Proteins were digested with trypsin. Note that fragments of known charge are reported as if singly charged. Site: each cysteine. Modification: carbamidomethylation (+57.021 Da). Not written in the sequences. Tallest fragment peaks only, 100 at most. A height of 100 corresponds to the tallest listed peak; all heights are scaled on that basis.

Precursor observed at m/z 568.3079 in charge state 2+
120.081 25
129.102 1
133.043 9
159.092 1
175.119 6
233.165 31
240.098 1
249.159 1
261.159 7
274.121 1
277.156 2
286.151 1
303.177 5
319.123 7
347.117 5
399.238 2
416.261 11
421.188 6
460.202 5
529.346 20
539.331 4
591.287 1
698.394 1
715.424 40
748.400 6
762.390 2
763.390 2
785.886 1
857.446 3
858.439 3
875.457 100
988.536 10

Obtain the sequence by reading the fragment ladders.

The neutral mass is 1134.601 Da for the 2+ precursor at m/z 568.3079.

We read the y series from the C-terminus, starting from water plus a proton (19.018):
y1 175.119: +156.101 = R
y2 303.177: +128.058 = Q
y3 416.261: +113.084 = L/I
y4 529.346: +113.085 = L/I
y5 715.424: +186.078 = W
y6 875.457: +160.033 = C(+57.02)
y7 988.536: +113.079 = L/I
MH+ exceeds the last y ion by 147.07, corresponding to F

b ladder, starting at 1.007 for a proton, read from the N-terminus:
b2 261.159: +260.152 = a gap that could be F + L/I
b3 421.188: +160.029 = C(+57.02)

The matching peptide is FLCWLLQR; 1134.601 Da is its calculated mass. Telling L from I takes more than these masses.

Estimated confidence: 0.99
Peak labels: 120.081 [immonium F] | 133.043 [immonium C(cam)] | 159.092 [immonium W] | 175.119 [y_1] | 233.165 [a_2] | 261.159 [b_2] | 274.121 [LC internal] | 286.151 [y_2-NH3] | 303.177 [y_2] | 319.123 [CW-CO internal] | 347.117 [CW internal] | 399.238 [y_3-NH3] | 416.261 [y_3] | 421.188 [b_3] | 460.202 [LCW internal] | 529.346 [y_4] | 698.394 [y_5-NH3] | 715.424 [y_5] | 858.439 [y_6-NH3] | 875.457 [y_6] | 988.536 [y_7]